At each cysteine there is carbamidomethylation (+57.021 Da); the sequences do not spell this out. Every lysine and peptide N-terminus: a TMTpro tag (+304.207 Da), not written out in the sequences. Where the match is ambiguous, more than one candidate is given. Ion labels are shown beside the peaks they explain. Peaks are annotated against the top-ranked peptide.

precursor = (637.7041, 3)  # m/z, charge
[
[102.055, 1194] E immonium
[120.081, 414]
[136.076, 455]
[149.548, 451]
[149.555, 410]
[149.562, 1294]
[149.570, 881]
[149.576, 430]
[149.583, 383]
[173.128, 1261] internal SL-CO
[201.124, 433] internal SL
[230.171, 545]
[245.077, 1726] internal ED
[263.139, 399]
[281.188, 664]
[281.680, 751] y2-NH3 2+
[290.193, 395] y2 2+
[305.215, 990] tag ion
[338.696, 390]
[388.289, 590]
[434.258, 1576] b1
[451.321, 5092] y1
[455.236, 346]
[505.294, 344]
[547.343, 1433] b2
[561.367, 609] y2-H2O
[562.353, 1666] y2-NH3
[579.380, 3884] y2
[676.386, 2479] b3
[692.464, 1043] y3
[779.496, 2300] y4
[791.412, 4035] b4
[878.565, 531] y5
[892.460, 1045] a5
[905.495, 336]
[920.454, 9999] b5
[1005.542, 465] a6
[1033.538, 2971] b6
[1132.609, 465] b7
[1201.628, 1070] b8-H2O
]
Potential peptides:
1. Q[Deamidated]LEDELVSLQK (99%)
Formula: C72[13C]14H145N15[15N]4O28; Bonds covered: 10 of 10; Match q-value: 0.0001; Organism: Mus musculus

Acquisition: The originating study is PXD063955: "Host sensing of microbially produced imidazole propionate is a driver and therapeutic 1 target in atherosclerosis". Species sampled: Mus musculus. Digested with trypsin. How were the spectra acquired? On Orbitrap Fusion, using HCD.